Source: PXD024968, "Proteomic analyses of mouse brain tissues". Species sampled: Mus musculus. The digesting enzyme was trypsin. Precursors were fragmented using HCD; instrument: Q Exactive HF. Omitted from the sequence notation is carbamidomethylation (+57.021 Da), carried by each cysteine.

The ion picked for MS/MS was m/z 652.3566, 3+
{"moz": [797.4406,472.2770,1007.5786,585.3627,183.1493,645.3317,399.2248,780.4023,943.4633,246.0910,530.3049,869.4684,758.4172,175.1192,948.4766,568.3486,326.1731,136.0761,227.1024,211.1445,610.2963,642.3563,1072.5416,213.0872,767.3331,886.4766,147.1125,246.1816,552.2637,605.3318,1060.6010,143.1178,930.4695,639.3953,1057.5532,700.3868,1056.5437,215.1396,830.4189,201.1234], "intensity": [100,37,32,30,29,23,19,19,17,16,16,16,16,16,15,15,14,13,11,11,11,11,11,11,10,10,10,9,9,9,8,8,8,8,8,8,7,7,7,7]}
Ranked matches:
  YKEAIGQGTPIPDLPEVK, strong, 90%
Modified residues: none
Molecular formula: C89H143N21O28
Monoisotopic mass: 1954.0411 Da
Precursor error: +3.5 ppm
Share of listed intensity explained: 62%
Neutral mass: 1954.048 Da
Marked peaks: 136.0761 = imm(Y) | 147.1125 = y1 | 183.1493 = internal PI-CO | 211.1445 = internal PI | 213.0872 = internal PD | 227.1024 = internal PE | 246.1816 = y2 | 326.1731 = internal IPD | 399.2248 = y7++ | 472.2770 = y4 | 552.2637 = internal PDLPE | 585.3627 = y5 | 605.3318 = b5 | 645.3317 = b6-NH3 | 700.3868 = y6 | 797.4406 = y7 | 930.4695 = b9-H2O | 948.4766 = b9 | 1007.5786 = y9